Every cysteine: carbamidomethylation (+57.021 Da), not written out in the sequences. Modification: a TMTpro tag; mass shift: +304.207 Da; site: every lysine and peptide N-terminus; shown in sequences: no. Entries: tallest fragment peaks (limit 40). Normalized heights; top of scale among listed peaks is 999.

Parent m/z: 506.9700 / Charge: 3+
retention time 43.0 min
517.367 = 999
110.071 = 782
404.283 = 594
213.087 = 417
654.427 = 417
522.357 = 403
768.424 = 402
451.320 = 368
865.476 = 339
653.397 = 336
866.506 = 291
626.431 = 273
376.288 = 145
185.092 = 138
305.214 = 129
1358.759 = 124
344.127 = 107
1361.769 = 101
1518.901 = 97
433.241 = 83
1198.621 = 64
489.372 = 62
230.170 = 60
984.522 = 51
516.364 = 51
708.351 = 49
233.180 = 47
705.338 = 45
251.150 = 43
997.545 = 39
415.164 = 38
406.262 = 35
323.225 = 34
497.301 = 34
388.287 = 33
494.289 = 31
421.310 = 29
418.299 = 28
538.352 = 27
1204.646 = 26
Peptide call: VLHPDMAK (confidence 99%)
Modifications: only the fixed ones; Monoisotopic mass: 1517.8885 Da; Explained intensity: 89%; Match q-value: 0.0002; Protein's organism: Rattus norvegicus; Observed mass: 1517.888 Da; Stretches of unproven order: none
Assigned peaks:
110.071,immonium H
185.092,internal PD-CO
213.087,internal PD
251.150,internal LH
305.214,whole tag
344.127,internal PDM
376.288,a1
404.283,b1
415.164,internal PDMA
433.241,y5++
451.320,y1
489.372,a2
517.367,b2
522.357,y2
626.431,a3
653.397,y3
654.427,b3
768.424,y4
865.476,y5
866.506,b5
984.522,y6-H2O
997.545,b6
1518.901,precursor

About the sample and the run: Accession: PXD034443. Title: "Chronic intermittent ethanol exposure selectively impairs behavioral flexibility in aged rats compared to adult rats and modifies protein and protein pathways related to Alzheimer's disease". The sample was obtained from Rattus norvegicus. Experimental condition: material: hippocampus; time: aged (70 weeks old at start); tmt mix: ethanol gavage and water gavage rats; fraction: 9. Proteolysis was carried out with trypsin. The spectra were recorded on Q Exactive HF.